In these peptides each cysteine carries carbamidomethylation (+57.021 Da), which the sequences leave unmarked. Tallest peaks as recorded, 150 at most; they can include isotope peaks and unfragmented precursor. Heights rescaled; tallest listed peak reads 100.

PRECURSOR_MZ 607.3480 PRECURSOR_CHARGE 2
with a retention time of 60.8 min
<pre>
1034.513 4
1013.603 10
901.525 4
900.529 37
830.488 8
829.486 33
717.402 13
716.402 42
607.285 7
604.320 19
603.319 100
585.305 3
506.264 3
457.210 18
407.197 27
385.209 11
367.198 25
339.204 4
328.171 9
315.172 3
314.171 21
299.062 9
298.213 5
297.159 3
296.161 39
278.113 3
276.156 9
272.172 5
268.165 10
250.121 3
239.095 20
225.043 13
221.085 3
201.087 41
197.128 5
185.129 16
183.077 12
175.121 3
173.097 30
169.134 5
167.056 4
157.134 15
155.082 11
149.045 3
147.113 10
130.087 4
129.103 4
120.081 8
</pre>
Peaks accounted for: y1 at 147.113 | y2 at 276.156 | y3 at 407.197 | y4 at 506.264 | y5 at 603.319 | y6 at 716.402 | y7 at 829.486 | y8 at 900.529 | y9 at 1013.603 | b2 at 201.087 | b3 at 314.171 | b4 at 385.209 | y1-H2O at 129.103 | y1-NH3 at 130.087 | y5-H2O at 585.305 | b2-H2O at 183.077 | b3-H2O at 296.161 | b4-H2O at 367.198 | int AL-CO at 157.134 | int PV-CO at 169.134 | int AL at 185.129 | int PV at 197.128 | int LAI at 298.213 | int PVM at 328.171 | int PVME at 457.210 | b3 iso1 at 315.172 | y5 iso1 at 604.320 | y6 iso1 at 717.402 | y7 iso1 at 830.488 | y8 iso1 at 901.525
Sequence: EALAILPVMEK
Confidence in the match: high
PTMs: none | Molecular formula: C55H96N12O16S | Matched intensity: 79% | Cleavages seen: 9 of 10 | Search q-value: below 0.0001 | Protein match: Ribosome-binding ATPase YchF (ychF, Q57BY0) | Residues whose order the peaks leave open: E1-A2

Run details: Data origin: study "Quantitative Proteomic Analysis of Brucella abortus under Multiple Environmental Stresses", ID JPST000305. Source species: Brucella abortus. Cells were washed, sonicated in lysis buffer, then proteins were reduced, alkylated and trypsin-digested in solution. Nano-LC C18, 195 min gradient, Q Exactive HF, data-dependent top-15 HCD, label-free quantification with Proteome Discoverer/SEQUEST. The sample: strain: 104-M; material: cells. Digestion of the proteins employed trypsin.